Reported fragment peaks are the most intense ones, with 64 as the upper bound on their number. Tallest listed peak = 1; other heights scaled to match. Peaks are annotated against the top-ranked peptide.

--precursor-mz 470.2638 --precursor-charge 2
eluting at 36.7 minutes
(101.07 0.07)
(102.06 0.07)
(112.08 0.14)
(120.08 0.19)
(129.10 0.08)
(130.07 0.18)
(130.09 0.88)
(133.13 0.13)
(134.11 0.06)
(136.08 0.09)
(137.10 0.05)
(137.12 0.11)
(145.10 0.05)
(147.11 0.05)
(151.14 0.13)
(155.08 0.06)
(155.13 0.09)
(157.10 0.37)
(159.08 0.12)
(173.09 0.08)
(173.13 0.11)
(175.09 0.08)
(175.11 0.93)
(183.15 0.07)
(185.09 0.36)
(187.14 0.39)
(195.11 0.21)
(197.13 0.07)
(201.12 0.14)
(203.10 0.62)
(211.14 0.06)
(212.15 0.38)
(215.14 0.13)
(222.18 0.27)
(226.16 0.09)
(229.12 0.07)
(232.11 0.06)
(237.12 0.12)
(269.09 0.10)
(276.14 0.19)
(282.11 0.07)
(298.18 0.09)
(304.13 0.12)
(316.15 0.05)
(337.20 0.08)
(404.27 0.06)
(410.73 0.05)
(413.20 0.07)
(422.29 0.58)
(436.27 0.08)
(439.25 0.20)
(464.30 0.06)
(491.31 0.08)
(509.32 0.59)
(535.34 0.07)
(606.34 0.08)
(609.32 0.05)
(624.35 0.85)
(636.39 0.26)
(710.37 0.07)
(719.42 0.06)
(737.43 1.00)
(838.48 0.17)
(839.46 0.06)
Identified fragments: 155.13 y1, 212.15 y2, 422.29 y4, 509.32 y5, 624.35 y6, 737.43 y7, 838.48 y8, 203.10 b2, 137.12 y1-H2O, 404.27 y4-H2O, 491.31 y5-H2O, 606.34 y6-H2O, 719.42 y7-H2O, 185.09 b2-H2O, 298.18 b3-H2O, 413.20 b4-H2O, 710.37 b7-H2O, 175.11 a2, 183.15 int PL-CO, 187.14 int TL-CO, 197.13 int TL-H2O, 201.12 int LD-CO, 211.14 int PL, 215.14 int TL, 229.12 int LD, 316.15 int LDS
Likeliest peptide: TTLDSPLGK[Label:13C(6)15N(2)]
Probability correct: 0.99
PTMs: a heavy SILAC label on K9 | Molecular formula: C34[13C]6H70N8[15N]2O15 | Calculated mass: 938.5164 Da | Precursor error: -3.6 ppm | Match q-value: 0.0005 | Measured neutral mass: 938.513 Da

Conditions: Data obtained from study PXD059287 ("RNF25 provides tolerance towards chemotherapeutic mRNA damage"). The sample under study is from Homo sapiens. The sample: strain: HAP1; material: cells; dose: 5 µM; time: 4 hours; extract: diGly (ubiquitin remnant) peptide enrichment. Proteins were digested with trypsin. Run on Q Exactive Plus, fragmented with HCD.